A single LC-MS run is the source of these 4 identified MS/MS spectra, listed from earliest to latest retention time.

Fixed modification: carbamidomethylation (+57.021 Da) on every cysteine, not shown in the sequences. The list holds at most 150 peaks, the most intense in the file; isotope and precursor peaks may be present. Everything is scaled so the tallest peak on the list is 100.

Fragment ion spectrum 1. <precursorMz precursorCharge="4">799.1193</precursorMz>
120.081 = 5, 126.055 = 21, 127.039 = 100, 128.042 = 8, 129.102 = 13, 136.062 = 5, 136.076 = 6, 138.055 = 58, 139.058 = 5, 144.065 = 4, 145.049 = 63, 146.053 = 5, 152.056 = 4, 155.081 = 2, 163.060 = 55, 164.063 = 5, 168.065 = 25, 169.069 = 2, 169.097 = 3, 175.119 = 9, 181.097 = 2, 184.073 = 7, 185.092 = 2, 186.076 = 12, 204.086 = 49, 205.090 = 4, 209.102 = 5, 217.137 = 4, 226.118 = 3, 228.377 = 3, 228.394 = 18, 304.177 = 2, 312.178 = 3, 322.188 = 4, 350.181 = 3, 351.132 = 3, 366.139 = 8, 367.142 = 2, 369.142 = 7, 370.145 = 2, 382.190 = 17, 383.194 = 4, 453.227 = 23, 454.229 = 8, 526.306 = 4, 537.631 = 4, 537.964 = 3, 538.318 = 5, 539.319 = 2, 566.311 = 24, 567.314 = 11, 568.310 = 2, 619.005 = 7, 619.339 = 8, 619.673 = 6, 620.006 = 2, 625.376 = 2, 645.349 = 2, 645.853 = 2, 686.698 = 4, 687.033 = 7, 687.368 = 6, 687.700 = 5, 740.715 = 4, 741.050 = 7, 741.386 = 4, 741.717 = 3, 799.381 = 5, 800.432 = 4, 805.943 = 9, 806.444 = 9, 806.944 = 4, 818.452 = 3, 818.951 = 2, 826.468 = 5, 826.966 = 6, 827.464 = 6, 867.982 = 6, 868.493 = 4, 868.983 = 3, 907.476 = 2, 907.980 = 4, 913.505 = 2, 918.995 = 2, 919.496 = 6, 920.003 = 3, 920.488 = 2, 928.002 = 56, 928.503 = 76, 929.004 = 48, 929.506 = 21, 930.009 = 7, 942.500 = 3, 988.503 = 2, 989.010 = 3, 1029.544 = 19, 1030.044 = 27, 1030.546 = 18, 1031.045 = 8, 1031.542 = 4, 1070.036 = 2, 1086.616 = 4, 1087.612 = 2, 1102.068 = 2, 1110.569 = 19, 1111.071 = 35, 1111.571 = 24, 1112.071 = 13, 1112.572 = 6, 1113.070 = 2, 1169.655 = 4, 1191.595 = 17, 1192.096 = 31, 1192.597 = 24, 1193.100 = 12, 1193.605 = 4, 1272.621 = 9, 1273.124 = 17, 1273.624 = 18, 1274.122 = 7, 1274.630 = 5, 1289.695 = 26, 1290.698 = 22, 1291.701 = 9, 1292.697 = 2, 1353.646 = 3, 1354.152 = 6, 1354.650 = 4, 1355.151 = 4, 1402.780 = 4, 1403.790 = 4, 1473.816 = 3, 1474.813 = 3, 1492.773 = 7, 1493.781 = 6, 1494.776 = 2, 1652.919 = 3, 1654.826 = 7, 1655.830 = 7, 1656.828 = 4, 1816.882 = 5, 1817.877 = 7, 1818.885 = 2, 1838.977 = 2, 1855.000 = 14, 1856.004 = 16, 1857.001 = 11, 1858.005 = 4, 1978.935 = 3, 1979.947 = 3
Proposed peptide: MLHALPHIN[Glycan:HexNAc2Hex7]VTLHR at M+1 (confidence 0.90)
Bonds covered: 8 of 13
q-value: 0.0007
Order not fixed by the main ion series: M1-H3, P6-I8, T11-L12
Explained peaks:
- 138.06: oxonium HexNAc fragment
- 139.06: oxonium HexNAc fragment isotope
- 144.07: oxonium HexNAc fragment
- 168.07: oxonium HexNAc-2H2O
- 169.07: oxonium HexNAc-2H2O isotope
- 175.12: y1
- 186.08: oxonium HexNAc-H2O
- 204.09: oxonium HexNAc
- 205.09: oxonium HexNAc isotope
- 217.14: a2
- 312.18: y2
- 322.19: internal LHA
- 366.14: oxonium HexHexNAc
- 367.14: oxonium HexHexNAc isotope
- 382.19: b3
- 383.19: b3 isotope
- 453.23: b4
- 454.23: b4 isotope
- 526.31: y4
- 538.32: a5
- 539.32: a5 isotope
- 566.31: b5
- 567.31: b5 isotope
- 619.01: Y1+++
- 619.34: Y1+++ isotope
- 619.67: Y1+++ 2nd isotope
- 620.01: Y1+++ 3rd isotope
- 625.38: y5
- 645.35: b6-H2O
- 686.70: Y2+++
- 687.03: Y2+++ isotope
- 687.37: Y2+++ 2nd isotope
- 687.70: Y2+++ 3rd isotope
- 740.72: Y3+++
- 741.05: Y3+++ isotope
- 741.39: Y3+++ 2nd isotope
- 741.72: Y3+++ 3rd isotope
- 826.47: Y0++
- 826.97: Y0++ isotope
- 827.46: Y0++ 2nd isotope
- 913.51: b8
- 928.00: Y1++
- 928.50: Y1++ isotope
- 929.00: Y1++ 2nd isotope
- 929.51: Y1++ 3rd isotope
- 1029.54: Y2++
- 1030.04: Y2++ isotope
- 1030.55: Y2++ 2nd isotope
- 1031.05: Y2++ 3rd isotope
- 1086.62: y9
- 1087.61: y9 isotope
- 1110.57: Y3++
- 1111.07: Y3++ isotope
- 1111.57: Y3++ 2nd isotope
- 1112.07: Y3++ 3rd isotope
- 1191.60: Y4++
- 1192.10: Y4++ isotope
- 1192.60: Y4++ 2nd isotope
- 1193.10: Y4++ 3rd isotope
- 1272.62: Y5++
- 1273.12: Y5++ isotope
- 1273.62: Y5++ 2nd isotope
- 1274.12: Y5++ 3rd isotope
- 1855.00: Y1
- 1856.00: Y1 isotope
- 1857.00: Y1 2nd isotope
- 1858.01: Y1 3rd isotope

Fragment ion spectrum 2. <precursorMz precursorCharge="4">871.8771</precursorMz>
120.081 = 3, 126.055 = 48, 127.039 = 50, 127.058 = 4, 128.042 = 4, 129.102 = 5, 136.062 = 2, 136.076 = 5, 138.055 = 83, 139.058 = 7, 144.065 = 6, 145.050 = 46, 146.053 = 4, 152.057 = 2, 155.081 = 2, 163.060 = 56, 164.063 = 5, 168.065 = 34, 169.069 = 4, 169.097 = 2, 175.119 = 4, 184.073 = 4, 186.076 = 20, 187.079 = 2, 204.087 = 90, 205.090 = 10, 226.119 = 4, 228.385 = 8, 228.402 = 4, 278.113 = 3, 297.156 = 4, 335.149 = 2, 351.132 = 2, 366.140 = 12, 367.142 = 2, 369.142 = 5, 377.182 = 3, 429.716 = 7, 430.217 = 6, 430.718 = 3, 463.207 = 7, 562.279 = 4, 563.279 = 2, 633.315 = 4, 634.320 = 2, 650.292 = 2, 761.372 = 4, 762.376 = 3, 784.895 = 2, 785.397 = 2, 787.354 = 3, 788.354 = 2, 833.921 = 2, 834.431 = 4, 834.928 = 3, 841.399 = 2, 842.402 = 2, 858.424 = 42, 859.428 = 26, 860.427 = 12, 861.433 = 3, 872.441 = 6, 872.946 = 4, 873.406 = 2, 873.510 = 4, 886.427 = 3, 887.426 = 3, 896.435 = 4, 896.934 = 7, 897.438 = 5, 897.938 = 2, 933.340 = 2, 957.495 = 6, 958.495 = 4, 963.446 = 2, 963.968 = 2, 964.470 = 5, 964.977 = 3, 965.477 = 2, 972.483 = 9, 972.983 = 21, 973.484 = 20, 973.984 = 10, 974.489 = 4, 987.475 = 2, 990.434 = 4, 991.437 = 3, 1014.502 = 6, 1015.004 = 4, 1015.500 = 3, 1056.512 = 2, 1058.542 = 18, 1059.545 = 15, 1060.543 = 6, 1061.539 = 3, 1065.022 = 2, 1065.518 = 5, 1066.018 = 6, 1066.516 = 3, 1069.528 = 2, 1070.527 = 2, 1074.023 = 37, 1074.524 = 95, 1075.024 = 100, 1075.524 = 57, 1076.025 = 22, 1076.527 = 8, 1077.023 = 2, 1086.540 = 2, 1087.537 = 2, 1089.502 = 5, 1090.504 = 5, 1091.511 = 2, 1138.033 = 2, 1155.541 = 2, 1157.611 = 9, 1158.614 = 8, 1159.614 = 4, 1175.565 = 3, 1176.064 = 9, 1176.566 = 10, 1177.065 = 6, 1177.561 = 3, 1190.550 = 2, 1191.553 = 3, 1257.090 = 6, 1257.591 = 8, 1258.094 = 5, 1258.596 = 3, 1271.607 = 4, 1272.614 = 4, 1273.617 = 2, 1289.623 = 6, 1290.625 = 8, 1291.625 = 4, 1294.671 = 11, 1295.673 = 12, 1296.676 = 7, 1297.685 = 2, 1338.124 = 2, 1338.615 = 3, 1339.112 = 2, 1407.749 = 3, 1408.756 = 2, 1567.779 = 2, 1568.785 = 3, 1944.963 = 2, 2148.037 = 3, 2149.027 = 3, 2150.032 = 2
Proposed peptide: YN[Glycan:HexNAc2Hex7]VCIHVTVPGAAVQCR (confidence 0.90)
Mass error: +0.1 ppm
Bonds covered: 14 of 16
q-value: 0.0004
Order not fixed by the main ion series: Y1-N2, G11-A12
Explained peaks:
- 136.08: Imm-Y
- 138.06: oxonium HexNAc fragment
- 139.06: oxonium HexNAc fragment isotope
- 144.07: oxonium HexNAc fragment
- 155.08: internal PG
- 168.07: oxonium HexNAc-2H2O
- 169.07: oxonium HexNAc-2H2O isotope
- 175.12: y1
- 186.08: oxonium HexNAc-H2O
- 187.08: oxonium HexNAc-H2O isotope
- 204.09: oxonium HexNAc
- 205.09: oxonium HexNAc isotope
- 226.12: internal PGA
- 278.11: b2
- 297.16: internal PGAA
- 335.15: y2
- 366.14: oxonium HexHexNAc
- 367.14: oxonium HexHexNAc isotope
- 377.18: b3
- 429.72: y8++
- 430.22: y8++ isotope
- 430.72: y8++ 2nd isotope
- 463.21: y3
- 562.28: y4
- 563.28: y4 isotope
- 633.32: y5
- 634.32: y5 isotope
- 650.29: b5
- 761.37: y7
- 762.38: y7 isotope
- 787.35: b6
- 788.35: b6 isotope
- 833.92: y15++
- 841.40: y8-NH3
- 858.42: y8
- 859.43: y8 isotope
- 860.43: y8 2nd isotope
- 861.43: y8 3rd isotope
- 886.43: b7
- 887.43: b7 isotope
- 957.50: y9
- 958.50: y9 isotope
- 972.48: Y0++
- 987.48: b8
- 1058.54: y10
- 1059.55: y10 isotope
- 1060.54: y10 2nd isotope
- 1061.54: y10 3rd isotope
- 1074.02: Y1++
- 1086.54: b9
- 1087.54: b9 isotope
- 1157.61: y11
- 1158.61: y11 isotope
- 1159.61: y11 2nd isotope
- 1175.57: Y2++
- 1294.67: y12
- 1295.67: y12 isotope
- 1296.68: y12 2nd isotope
- 1297.69: y12 3rd isotope
- 1407.75: y13
- 1408.76: y13 isotope
- 1567.78: y14
- 1568.79: y14 isotope

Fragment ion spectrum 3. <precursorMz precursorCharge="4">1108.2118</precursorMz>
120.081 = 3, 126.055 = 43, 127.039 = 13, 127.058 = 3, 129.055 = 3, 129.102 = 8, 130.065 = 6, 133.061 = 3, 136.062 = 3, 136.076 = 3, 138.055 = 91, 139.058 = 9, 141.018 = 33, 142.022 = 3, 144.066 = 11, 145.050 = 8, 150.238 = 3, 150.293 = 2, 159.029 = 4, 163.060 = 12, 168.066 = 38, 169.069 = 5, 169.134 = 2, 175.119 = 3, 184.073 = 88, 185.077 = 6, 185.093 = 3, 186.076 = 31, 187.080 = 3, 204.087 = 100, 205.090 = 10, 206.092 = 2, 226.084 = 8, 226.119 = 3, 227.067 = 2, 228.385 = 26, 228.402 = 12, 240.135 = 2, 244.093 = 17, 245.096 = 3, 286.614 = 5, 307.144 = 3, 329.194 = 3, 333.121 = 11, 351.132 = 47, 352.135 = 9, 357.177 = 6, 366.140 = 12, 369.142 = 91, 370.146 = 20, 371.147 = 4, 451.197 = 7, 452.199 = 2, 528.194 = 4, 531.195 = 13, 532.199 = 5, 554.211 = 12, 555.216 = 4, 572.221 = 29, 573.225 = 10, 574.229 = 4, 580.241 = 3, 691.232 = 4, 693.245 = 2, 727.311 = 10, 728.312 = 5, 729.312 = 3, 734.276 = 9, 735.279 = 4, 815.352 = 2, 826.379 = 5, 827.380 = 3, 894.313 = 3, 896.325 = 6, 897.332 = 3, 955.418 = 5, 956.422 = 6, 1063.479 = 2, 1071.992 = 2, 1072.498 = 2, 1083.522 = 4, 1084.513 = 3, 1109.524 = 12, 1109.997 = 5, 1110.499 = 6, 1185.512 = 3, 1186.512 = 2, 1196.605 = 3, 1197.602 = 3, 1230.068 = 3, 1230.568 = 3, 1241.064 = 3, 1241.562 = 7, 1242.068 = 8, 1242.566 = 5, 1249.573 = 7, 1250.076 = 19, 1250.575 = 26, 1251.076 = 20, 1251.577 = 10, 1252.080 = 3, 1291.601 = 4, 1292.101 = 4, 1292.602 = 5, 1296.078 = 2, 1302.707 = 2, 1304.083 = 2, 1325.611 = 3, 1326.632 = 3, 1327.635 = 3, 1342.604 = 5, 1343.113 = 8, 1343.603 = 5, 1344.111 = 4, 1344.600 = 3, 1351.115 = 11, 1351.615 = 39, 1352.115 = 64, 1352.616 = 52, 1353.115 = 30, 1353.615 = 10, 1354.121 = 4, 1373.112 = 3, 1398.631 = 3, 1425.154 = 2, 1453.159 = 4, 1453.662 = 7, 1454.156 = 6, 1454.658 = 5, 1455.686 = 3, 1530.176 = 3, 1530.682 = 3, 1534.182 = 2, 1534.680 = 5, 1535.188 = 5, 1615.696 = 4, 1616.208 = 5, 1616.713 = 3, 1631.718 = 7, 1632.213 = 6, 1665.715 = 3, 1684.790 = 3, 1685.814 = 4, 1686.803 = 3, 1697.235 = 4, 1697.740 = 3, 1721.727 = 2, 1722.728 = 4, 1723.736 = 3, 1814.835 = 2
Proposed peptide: DQLQSNETQEELKEVFEGSCK carrying about 1931 Da of N-glycan of unsettled composition, taking the precursor as the M+1 isotope peak (confidence 0.90)
Explained peaks:
- 120.08: Imm-F
- 129.10: y1-H2O
- 138.06: oxonium HexNAc fragment
- 139.06: oxonium HexNAc fragment isotope
- 144.07: oxonium HexNAc fragment
- 168.07: oxonium HexNAc-2H2O
- 169.07: oxonium HexNAc-2H2O isotope
- 186.08: oxonium HexNAc-H2O
- 187.08: oxonium HexNAc-H2O isotope
- 204.09: oxonium HexNAc
- 205.09: oxonium HexNAc isotope
- 206.09: oxonium HexNAc 2nd isotope
- 226.08: b2-H2O
- 227.07: b2-NH3
- 244.09: b2
- 245.10: b2 isotope
- 307.14: y2
- 357.18: b3
- 366.14: oxonium HexHexNAc
- 451.20: y4
- 452.20: y4 isotope
- 528.19: oxonium Hex2HexNAc
- 580.24: y5
- 727.31: y6
- 728.31: y6 isotope
- 729.31: y6 2nd isotope
- 815.35: b7
- 826.38: y7
- 827.38: y7 isotope
- 955.42: y8
- 956.42: y8 isotope
- 1083.52: y9
- 1196.61: y10
- 1197.60: y10 isotope
- 1249.57: Y0++
- 1250.08: Y0++ isotope
- 1250.58: Y0++ 2nd isotope
- 1251.08: Y0++ 3rd isotope
- 1351.12: Y1++

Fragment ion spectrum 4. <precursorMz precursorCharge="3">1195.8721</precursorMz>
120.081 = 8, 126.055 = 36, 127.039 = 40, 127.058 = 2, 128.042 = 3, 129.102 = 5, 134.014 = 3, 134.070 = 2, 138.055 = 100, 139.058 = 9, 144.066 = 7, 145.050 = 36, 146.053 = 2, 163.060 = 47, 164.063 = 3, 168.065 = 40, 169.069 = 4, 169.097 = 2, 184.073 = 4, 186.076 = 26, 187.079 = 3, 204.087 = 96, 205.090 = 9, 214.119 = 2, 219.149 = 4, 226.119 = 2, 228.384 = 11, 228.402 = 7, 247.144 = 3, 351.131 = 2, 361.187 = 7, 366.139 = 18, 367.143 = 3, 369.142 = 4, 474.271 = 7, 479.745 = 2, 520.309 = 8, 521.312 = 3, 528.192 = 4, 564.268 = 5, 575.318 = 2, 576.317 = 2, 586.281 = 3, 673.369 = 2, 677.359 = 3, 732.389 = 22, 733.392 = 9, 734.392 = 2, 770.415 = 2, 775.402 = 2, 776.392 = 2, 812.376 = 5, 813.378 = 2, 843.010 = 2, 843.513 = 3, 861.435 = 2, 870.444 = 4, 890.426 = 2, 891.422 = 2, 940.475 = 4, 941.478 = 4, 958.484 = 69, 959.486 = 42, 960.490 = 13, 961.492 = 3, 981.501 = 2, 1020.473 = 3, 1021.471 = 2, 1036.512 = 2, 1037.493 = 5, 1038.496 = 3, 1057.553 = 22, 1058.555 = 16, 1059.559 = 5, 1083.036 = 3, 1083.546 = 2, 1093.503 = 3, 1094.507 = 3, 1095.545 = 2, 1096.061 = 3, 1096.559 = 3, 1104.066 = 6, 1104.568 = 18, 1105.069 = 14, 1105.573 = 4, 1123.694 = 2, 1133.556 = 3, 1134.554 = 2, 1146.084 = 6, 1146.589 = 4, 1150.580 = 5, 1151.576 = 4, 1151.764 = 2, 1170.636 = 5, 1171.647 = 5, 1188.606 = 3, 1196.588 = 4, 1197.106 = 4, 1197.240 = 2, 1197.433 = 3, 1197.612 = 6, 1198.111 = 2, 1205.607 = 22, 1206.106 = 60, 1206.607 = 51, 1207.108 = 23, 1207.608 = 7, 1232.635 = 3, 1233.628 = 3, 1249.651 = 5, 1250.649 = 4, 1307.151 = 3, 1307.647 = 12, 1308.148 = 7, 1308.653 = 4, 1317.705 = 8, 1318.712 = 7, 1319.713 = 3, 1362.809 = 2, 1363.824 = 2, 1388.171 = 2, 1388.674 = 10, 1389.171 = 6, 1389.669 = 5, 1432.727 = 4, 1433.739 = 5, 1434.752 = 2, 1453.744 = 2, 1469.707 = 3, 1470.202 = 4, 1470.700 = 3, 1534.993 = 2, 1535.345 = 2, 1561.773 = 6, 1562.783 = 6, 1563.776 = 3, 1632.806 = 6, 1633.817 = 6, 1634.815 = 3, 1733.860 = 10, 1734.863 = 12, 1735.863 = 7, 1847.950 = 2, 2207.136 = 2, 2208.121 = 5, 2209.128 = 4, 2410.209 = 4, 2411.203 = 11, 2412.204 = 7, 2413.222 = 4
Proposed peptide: FVN[Glycan:HexNAc2Hex6]ITAEDFIVPEPDGTSKK (confidence 0.90)
Mass error: +0.8 ppm
Bonds covered: 13 of 19
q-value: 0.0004
Taxon: Spodoptera frugiperda
Order not fixed by the main ion series: F1-V2, P14-D15, G16-K20
Explained peaks:
- 120.08: Imm-F
- 129.10: y1-H2O
- 138.06: oxonium HexNAc fragment
- 139.06: oxonium HexNAc fragment isotope
- 144.07: oxonium HexNAc fragment
- 168.07: oxonium HexNAc-2H2O
- 169.07: oxonium HexNAc-2H2O isotope
- 186.08: oxonium HexNAc-H2O
- 187.08: oxonium HexNAc-H2O isotope
- 204.09: oxonium HexNAc
- 205.09: oxonium HexNAc isotope
- 214.12: internal VN
- 219.15: a2
- 247.14: b2
- 361.19: b3
- 366.14: oxonium HexHexNAc
- 367.14: oxonium HexHexNAc isotope
- 474.27: b4
- 479.75: y9++
- 520.31: y5
- 521.31: y5 isotope
- 528.19: oxonium Hex2HexNAc
- 575.32: b5
- 586.28: internal PDGTSK
- 732.39: y7
- 733.39: y7 isotope
- 734.39: y7 2nd isotope
- 775.40: b7
- 861.44: y8
- 890.43: b8
- 891.42: b8 isotope
- 940.48: y9-H2O
- 941.48: y9-H2O isotope
- 958.48: y9
- 959.49: y9 isotope
- 960.49: y9 2nd isotope
- 961.49: y9 3rd isotope
- 1020.47: b9-NH3
- 1021.47: b9-NH3 isotope
- 1037.49: b9
- 1038.50: b9 isotope
- 1057.55: y10
- 1058.56: y10 isotope
- 1059.56: y10 2nd isotope
- 1104.07: Y0++
- 1133.56: b10-NH3
- 1134.55: b10-NH3 isotope
- 1150.58: b10
- 1151.58: b10 isotope
- 1170.64: y11
- 1171.65: y11 isotope
- 1205.61: Y1++
- 1206.11: Y1++ isotope
- 1206.61: Y1++ 2nd isotope
- 1207.11: Y1++ 3rd isotope
- 1249.65: b11
- 1250.65: b11 isotope
- 1307.15: Y2++
- 1317.71: y12
- 1318.71: y12 isotope
- 1319.71: y12 2nd isotope
- 1388.17: Y3++
- 1432.73: y13
- 1433.74: y13 isotope
- 1434.75: y13 2nd isotope
- 1561.77: y14
- 1562.78: y14 isotope
- 1563.78: y14 2nd isotope
- 1632.81: y15
- 1633.82: y15 isotope
- 1634.82: y15 2nd isotope
- 1733.86: y16
- 1734.86: y16 isotope
- 1735.86: y16 2nd isotope
- 2207.14: Y0
- 2410.21: Y1
- 2411.20: Y1 isotope
- 2412.20: Y1 2nd isotope
- 2413.22: Y1 3rd isotope

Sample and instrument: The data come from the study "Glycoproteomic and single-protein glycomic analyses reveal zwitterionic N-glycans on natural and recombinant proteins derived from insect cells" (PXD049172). Organisms in this study: Spodoptera frugiperda and Trichoplusia ni. Qualitative glycoproteomic survey of the native N-glycoproteome of insect cell lines used for recombinant protein production, looking for non-human glycan features such as phosphorylcholine and glucuronic acid. Whole-cell tryptic digests were enriched for glycopeptides by ion-pairing HILIC, and individual fractions were analysed by LC-MS/MS. These runs are fractions of a single pooled Sf9 sample. Experimental condition: strain: Sf9; material: whole cell lysate; medium: IPL-41 medium without additives; time: 4 days; extract: tryptic glycopeptides, IP-HILIC enriched; fraction: IP-HILIC fraction 35. enzyme=trypsin. What were the spectra measured on? Orbitrap Exploris 480.